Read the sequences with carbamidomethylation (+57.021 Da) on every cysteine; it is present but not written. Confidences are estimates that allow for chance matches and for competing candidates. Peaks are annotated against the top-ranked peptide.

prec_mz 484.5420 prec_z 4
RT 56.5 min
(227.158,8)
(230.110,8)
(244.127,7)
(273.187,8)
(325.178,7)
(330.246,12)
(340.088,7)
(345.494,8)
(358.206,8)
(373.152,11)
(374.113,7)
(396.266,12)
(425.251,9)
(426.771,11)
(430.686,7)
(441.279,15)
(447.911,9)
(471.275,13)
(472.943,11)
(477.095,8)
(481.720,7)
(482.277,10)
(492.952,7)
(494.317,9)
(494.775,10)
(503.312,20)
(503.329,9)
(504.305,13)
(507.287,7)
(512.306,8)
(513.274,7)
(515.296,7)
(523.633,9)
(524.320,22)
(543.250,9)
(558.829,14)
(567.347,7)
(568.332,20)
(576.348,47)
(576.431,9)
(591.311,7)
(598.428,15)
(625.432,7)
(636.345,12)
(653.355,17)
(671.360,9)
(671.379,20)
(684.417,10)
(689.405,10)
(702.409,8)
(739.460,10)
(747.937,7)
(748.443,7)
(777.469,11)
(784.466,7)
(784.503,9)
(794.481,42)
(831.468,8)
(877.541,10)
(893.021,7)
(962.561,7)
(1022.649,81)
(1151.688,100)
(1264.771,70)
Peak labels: y2-NH3 at 244.127 | y3 at 358.206 | y7²⁺ at 426.771 | b4 at 441.279 | y9-NH3²⁺ at 503.312 | b5-H2O at 524.320 | y10-H2O²⁺ at 567.347 | y10²⁺ at 576.348 | b6-H2O at 653.355 | b6 at 671.379 | y6 at 739.460 | y13²⁺ at 747.937 | y13²⁺ iso1 at 748.443 | b7 at 784.466 | y9 at 1022.649 | y10 at 1151.688 | y11 at 1264.771
Plausible peptides: {"KALQTELEGLLRPKPNK": "90%"}
Chemical formula: C86H151N25O25
Theoretical neutral mass: 1934.1313 Da
Error: +3.9 ppm
Observed mass: 1934.139 Da
Stretches of unproven order: K1-Q4, T5-E6, G9-L10, R12-K14, P15-K17

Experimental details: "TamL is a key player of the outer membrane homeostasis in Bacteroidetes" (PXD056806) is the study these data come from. In terms of species, the sample is from Flavobacterium johnsoniae. The sample: medium: CYE medium. The proteins were cleaved with trypsin. Instrument | timsTOF Pro.